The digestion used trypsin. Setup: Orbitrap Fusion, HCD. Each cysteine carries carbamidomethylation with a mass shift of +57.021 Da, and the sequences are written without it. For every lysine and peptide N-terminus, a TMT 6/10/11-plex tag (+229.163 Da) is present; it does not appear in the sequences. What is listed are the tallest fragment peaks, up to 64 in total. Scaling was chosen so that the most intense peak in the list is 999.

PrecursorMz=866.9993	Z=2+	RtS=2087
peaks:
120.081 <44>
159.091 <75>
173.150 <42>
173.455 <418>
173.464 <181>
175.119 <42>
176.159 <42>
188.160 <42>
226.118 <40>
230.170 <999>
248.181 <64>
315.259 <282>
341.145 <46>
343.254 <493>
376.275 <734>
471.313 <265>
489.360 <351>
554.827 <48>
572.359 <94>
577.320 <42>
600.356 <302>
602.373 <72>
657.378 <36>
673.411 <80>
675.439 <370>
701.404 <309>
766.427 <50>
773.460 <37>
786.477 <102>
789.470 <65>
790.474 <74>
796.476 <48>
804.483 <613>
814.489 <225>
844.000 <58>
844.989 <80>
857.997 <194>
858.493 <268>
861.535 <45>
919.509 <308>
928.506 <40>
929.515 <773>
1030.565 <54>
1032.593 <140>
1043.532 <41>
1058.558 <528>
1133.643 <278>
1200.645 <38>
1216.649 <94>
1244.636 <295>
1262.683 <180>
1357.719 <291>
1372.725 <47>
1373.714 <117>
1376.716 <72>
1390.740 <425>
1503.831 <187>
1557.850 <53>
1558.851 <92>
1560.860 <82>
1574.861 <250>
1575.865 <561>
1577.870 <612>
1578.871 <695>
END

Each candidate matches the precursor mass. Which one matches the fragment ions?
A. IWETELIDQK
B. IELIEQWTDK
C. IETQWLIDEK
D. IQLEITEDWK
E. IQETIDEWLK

E, namely IQETIDEWLK.

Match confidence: 0.99
Labelled peaks: cleaved tag at 230.170 | b6 at 929.515 | y1 at 376.275 | y4 at 804.483 | b7 at 1058.558 | b1 at 343.254 | y9 at 1390.740 | y3 at 675.439 | y2 at 489.360 | b4 at 701.404 | y5 at 919.509 | b3 at 600.356 | b8 at 1244.636 | b9 at 1357.719 | a1 at 315.259 | y7 at 1133.643 | prec-NH3++ at 858.493 | b2 at 471.313 | b5 at 814.489 | prec-H2O++ at 857.997 | y8 at 1262.683 | y6 at 1032.593 | y9-NH3 at 1373.714 | y4-H2O at 786.477 | a8 at 1216.649 | a3 at 572.359 | a4 at 673.411 | imm. W at 159.091 | a7 at 1030.565 | b5-H2O at 796.476 | y9-H2O at 1372.725